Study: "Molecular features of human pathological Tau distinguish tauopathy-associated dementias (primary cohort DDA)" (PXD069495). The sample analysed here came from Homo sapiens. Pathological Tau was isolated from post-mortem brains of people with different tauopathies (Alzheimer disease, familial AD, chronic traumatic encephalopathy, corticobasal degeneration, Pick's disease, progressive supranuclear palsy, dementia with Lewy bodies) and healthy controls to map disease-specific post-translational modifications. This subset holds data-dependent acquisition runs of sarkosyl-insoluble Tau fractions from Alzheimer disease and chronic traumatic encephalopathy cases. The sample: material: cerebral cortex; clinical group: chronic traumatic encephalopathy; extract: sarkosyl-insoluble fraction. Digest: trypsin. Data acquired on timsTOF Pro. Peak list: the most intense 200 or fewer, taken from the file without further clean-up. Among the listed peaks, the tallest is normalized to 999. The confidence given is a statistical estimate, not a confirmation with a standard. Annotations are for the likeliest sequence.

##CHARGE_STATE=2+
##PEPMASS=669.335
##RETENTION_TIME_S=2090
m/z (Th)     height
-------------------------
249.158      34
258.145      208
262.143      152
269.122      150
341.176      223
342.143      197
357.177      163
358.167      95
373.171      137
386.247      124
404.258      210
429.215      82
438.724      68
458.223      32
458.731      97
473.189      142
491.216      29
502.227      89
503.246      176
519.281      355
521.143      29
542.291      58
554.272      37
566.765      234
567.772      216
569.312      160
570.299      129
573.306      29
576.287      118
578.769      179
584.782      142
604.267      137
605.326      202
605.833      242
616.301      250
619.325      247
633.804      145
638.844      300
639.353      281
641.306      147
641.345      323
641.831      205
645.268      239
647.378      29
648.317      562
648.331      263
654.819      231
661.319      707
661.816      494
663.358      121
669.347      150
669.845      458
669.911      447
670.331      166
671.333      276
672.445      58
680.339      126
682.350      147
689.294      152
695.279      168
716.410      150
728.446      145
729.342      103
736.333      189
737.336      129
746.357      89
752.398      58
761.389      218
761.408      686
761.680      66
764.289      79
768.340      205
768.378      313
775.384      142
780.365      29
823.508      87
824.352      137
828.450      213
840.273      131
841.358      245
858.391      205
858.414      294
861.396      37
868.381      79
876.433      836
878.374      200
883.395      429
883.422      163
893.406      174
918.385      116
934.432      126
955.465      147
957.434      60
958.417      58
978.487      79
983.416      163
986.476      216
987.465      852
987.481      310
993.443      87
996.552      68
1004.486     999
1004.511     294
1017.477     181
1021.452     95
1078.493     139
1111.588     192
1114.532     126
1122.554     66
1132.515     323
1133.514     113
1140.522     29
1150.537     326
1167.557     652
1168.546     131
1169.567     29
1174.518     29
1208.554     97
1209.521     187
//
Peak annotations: 258.145 = y2-18, 357.177 = int QDL, 373.171 = int EDK, 386.247 = y3-18, 404.258 = y3, 438.724 = y7(2+), 473.189 = int DLED, 519.281 = y4, 648.317 = y5, 761.408 = y6, 858.414 = y7-18, 876.433 = y7, 934.432 = b8, 986.476 = y8-18, 987.465 = y8-17, 1004.486 = y8, 1150.537 = y9-17, 1167.557 = y9, 1174.518 = b10-17
Suggested sequence: GLYQDLEDKEK, probability 0.99
Modified residues: none | Calculated monoisotopic mass: 1336.6511 Da | Share of listed intensity explained: 30% | Cleavages seen: 7 of 10 | Protein: Inactive ADP-ribosyltransferase ARH2 (ADPRHL1, Q8NDY3) | Organism: Homo sapiens | Neutral mass: 1336.655 Da